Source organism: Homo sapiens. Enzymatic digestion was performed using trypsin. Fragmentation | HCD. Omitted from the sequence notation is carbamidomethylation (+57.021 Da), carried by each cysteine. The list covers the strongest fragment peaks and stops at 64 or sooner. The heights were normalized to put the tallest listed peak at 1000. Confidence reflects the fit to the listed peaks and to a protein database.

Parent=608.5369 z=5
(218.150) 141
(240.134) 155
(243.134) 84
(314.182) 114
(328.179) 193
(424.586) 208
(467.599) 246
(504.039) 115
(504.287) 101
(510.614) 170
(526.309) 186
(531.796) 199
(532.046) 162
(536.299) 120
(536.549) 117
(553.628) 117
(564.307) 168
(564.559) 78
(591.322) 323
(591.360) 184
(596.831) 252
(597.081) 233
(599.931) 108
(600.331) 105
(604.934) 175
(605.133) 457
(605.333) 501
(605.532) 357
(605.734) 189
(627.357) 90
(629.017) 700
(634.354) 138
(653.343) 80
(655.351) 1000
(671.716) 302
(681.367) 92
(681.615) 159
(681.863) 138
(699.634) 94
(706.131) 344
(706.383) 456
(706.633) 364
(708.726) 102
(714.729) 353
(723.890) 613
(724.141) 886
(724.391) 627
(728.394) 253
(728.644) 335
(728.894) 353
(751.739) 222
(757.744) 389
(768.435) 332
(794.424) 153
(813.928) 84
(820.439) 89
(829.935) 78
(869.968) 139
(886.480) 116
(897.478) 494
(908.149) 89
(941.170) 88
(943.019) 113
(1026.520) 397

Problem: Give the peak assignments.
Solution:
218.15	y_2 +AK
424.59	y_11^3+
467.60	y_12^3+ +E
510.61	y_13^3+ +E
829.94	y_14^2+ +E
553.63	y_14^3+
886.48	y_15^2+ +I
591.32	y_15^3+
943.02	y_16^2+ +L
629.02	y_16^3+
671.72	y_17^3+ +K
714.73	y_18^3+ +E
757.74	y_19^3+ +E
526.31	b_4
655.35	b_5 +E
328.18	b_5^2+
768.44	b_6 +I
897.48	b_7 +E
1026.52	b_8 +E
634.35	b_10^2+ +KL
908.15	b_22^3+
941.17	b_23^3+ +V
627.36	a_5
604.93	precursor-H2O^5+
605.13	precursor-NH3^5+
243.13	int EI
605.33	precursor-NH3^5+ M+1
605.53	precursor-NH3^5+ M+2
605.73	precursor-NH3^5+ M+3

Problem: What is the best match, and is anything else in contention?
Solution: IRQQEIEEKLIEEETARRVEELVAK
Chance of being right: 99%
Not ruled out: n/a

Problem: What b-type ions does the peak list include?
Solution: b4, b5, b6, b7, b8, b10, b22 and b23.

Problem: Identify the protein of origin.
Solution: Arginine and glutamate-rich protein 1 (ARGLU1, Q9NWB6), residues 116 to 140.